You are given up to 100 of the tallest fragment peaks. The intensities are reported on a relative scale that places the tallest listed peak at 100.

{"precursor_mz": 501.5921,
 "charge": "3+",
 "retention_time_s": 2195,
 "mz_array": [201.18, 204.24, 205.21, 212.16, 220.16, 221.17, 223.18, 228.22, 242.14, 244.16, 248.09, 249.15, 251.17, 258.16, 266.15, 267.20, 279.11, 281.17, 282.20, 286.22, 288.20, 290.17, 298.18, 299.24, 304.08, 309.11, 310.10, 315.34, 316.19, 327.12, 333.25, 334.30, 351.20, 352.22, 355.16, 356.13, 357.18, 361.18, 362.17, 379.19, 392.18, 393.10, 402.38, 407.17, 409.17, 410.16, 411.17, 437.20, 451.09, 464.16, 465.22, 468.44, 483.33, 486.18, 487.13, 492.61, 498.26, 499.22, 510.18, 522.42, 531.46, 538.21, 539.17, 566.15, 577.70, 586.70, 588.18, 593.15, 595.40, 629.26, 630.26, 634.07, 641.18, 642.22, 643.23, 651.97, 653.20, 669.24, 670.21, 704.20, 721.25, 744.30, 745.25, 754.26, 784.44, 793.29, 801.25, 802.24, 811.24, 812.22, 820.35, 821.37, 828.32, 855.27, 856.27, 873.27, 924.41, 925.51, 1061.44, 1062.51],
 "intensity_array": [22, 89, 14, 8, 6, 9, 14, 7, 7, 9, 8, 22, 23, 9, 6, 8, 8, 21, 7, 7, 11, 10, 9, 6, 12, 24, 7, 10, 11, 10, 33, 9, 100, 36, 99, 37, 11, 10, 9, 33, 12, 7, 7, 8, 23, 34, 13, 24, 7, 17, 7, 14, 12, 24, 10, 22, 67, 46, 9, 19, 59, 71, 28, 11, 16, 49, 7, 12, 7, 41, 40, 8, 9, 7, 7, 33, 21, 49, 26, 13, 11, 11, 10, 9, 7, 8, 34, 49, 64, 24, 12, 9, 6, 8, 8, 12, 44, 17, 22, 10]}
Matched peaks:
y2 290.17
y3 437.20
y4 566.15
y6 754.26
y7 811.24
y8 924.41
y9 1061.44
y9^2+ 531.46
y10^2+ 595.40
y11^2+ 651.97
b2 201.18
a3 286.22
y7 13C 812.22
y8 13C 925.51
y9 13C 1062.51
Rank 1: SLIQHLGTSEFDR (99%)
Modified residues: none; Elemental formula: C65H103N19O22; Theoretical neutral mass: 1501.7525 Da; Error: +1.3 ppm; Explained intensity: 18%; Protein match: Peptidyl-tRNA hydrolase (pth, P37470); Protein's organism: Bacillus subtilis; Order taken from the database: S1-L2, T8-S9, D12-R13

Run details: Taxon: Bacillus subtilis subsp. subtilis NCIB 3610 = ATCC 6051 = DSM 10. Sample conditions: strain: NCIB 3610; material: pellicle biofilm cells; time: 32 h. The protease used was trypsin. The peptide ions were fragmented by HCD. Low-resolution MS/MS; allow 0.5 m/z on fragment masses.